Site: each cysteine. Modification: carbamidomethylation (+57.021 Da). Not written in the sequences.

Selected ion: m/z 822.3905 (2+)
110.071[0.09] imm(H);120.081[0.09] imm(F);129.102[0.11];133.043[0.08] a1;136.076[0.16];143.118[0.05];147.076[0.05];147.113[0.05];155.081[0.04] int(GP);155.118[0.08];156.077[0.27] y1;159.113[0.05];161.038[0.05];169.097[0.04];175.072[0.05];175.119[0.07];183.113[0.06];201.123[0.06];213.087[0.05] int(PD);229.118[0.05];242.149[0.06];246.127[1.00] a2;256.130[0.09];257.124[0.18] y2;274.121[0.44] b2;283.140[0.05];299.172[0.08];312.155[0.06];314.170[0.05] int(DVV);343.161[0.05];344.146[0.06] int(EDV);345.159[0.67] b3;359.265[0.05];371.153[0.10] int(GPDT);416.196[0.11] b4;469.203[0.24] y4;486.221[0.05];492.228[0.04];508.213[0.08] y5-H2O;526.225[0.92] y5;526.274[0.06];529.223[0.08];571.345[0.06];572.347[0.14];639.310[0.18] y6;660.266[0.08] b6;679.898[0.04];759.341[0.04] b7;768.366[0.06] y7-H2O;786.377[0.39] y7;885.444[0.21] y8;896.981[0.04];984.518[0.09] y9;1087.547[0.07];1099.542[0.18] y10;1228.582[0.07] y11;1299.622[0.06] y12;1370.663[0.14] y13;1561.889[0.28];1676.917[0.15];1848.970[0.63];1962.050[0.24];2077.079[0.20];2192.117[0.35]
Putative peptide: CLAAEDVVFIGPDTH
Posterior probability: 90%
Runners-up: none close
Molecular formula: C72H110N18O24S
Calculated monoisotopic mass: 1642.7661 Da
Intensity explained: 61%
Cleavages seen: 12 of 14
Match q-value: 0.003
Source protein: Propionyl-CoA carboxylase alpha chain, mitochondrial (PCCA, P05165)
Position in protein: 155-169
Species: Homo sapiens
Precursor neutral mass: 1642.766 Da
Peptide ends: one end was not made by the enzyme

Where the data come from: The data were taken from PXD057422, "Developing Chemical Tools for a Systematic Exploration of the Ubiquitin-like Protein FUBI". In terms of species, the sample is from Homo sapiens. Sample conditions: strain: HEK293T; material: cell lysate pulldown; extract: neutravidin affinity pulldown. The protein sample was treated with trypsin for digestion. Instrument of acquisition: Orbitrap Exploris 480. The peak lists were processed by MaxQuant, which moves fragments of known charge to their 1+ m/z.